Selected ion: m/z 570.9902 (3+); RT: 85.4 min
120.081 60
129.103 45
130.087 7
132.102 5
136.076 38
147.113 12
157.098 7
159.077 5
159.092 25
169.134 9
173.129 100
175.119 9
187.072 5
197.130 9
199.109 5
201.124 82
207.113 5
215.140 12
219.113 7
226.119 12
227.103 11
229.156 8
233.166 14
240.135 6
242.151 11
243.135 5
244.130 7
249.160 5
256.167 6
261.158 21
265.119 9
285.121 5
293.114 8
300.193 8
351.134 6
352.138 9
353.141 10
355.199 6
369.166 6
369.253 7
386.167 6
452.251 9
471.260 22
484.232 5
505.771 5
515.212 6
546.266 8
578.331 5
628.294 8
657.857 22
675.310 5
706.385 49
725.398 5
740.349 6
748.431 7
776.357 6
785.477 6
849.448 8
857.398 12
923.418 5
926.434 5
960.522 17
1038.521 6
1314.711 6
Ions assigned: y1 +K = 147.113 | y2 +N = 261.158 | y5 +GFI = 578.331 | y7 +GL = 748.431 | y9 +PD = 960.522 | y12 +PEK = 1314.711 | y12^2 = 657.857 | y13^2 +P = 706.385 | y13^3 = 471.260 | b2 +SI = 201.124 | b3 +V = 300.193 | y1-18 = 129.103 | y1-17 = 130.087 | y2-17 = 244.130 | a2 = 173.129 | VP-28 internal = 169.134 | VP internal = 197.130 | PE-28 internal = 199.109 | PE internal = 227.103 | PEK internal = 355.199 | PPEK internal = 452.251 | immonium F = 120.081
Putative peptide: SIVPPEKPDGLGFINK - 0.99
PTMs: none; Elemental formula: C79H127N19O23; Monoisotopic mass: 1709.9352 Da; Matched intensity: 60%; Protein match: UspA domain-containing protein (NEMVEDRAFT_v1g240837, A7RUT2); Protein's organism: Nematostella vectensis; Termini: one end was not made by the enzyme; Order taken from the database: S1-I2, P5-K7, P8-D9, G10-L11, G12-I14

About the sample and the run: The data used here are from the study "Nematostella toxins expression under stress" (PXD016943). The analysed material came from Nematostella vectensis. Recorded for this sample: material: whole polyps (3 females pooled); strain: North Carolina population; treatment: control (20 °C, normal conditions). The peptides result from digestion with trypsin. The fragmentation method was HCD, and the measurements were made on Q Exactive.